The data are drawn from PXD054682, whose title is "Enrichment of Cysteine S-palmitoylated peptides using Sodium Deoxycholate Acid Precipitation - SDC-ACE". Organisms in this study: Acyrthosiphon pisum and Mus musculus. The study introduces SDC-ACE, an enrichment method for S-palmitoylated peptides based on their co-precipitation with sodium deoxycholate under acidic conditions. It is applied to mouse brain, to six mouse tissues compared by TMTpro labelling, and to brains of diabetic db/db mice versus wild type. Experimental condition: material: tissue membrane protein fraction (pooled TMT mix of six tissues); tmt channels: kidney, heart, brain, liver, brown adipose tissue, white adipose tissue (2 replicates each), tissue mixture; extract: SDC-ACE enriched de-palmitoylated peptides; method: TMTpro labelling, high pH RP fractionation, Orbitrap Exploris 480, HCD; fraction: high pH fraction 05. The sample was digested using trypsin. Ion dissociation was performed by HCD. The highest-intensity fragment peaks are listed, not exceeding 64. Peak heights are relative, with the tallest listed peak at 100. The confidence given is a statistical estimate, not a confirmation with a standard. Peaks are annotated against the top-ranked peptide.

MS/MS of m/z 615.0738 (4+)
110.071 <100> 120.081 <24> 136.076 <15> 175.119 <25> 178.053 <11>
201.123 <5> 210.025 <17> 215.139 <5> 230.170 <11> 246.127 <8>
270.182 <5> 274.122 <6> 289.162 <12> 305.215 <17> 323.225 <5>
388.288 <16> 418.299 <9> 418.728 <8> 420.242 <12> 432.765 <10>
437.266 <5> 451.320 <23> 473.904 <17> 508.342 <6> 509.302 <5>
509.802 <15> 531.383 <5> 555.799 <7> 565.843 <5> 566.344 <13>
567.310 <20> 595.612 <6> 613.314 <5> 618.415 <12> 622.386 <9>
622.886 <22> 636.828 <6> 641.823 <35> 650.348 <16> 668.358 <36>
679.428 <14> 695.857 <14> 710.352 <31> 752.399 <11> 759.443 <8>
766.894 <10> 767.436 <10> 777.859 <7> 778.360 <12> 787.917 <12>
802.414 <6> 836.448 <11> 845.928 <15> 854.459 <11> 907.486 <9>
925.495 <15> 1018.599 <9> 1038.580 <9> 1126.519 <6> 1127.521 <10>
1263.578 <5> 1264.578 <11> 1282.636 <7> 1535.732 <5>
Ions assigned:
mz,ion
110.071,Imm-H
120.081,Imm-F
175.119,y1
201.123,TV internal
305.215,cleaved tag
420.242,b1
432.765,y4 2+
473.904,y9 3+
555.799,y6 2+
567.310,b2
613.314,y7 2+
641.823,y8 2+
650.348,b3-H2O
668.358,b3
710.352,y9 2+
766.894,y10 2+
802.414,y11 2+
836.448,b5-H2O
845.928,y12 2+
854.459,b5
907.486,b6-H2O
925.495,b6
1038.580,b7
1282.636,y8
Best hit: [TMTpro]-DFTVSALHGDMDQK[TMTpro]ER (0.99)
PTMs: a TMTpro tag on the N-terminus and a TMTpro tag on K14
Molecular formula: C93[13C]14H171N25[15N]4O34S
Calculated mass: 2456.2615 Da
Precursor error: +1.9 ppm
Bond coverage: 12 of 15
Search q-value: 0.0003
Stretches of unproven order: M11-D12, Q13-E15